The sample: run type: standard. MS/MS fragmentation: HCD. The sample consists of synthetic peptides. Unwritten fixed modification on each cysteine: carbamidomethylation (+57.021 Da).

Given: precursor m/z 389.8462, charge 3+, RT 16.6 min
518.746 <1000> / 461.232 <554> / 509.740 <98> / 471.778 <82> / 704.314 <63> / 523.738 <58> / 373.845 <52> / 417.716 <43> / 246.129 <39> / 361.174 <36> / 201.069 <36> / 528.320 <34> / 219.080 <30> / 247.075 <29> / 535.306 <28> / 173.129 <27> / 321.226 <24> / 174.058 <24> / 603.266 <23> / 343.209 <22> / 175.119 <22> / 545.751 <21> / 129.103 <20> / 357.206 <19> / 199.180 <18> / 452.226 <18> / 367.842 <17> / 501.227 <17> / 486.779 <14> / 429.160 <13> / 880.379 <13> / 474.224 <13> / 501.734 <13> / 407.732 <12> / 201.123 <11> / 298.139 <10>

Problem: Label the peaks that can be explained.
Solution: y1+ +R = 175.119, y3++ +RC = 246.129, y5++ +TE = 361.174, y6++ +L = 417.716, y7++ +S = 461.232, y8++ +D = 518.746, b2+ +MD = 247.075, y3-NH3+ = 474.224, y4-NH3+ = 603.266, y5-NH3+ = 704.314, y7-H2O++ = 452.226, y8-H2O++ = 509.740, a2+ = 219.080, SL-CO internal = 173.129, SL internal = 201.123

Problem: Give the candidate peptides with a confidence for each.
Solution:
#1 MDSLTERCR, probability 0.99

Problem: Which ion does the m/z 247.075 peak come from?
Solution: You are looking at b2+ at m/z 247.075, which corresponds to the first 2 residues (MD), charge 1+.

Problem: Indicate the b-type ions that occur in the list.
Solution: b2.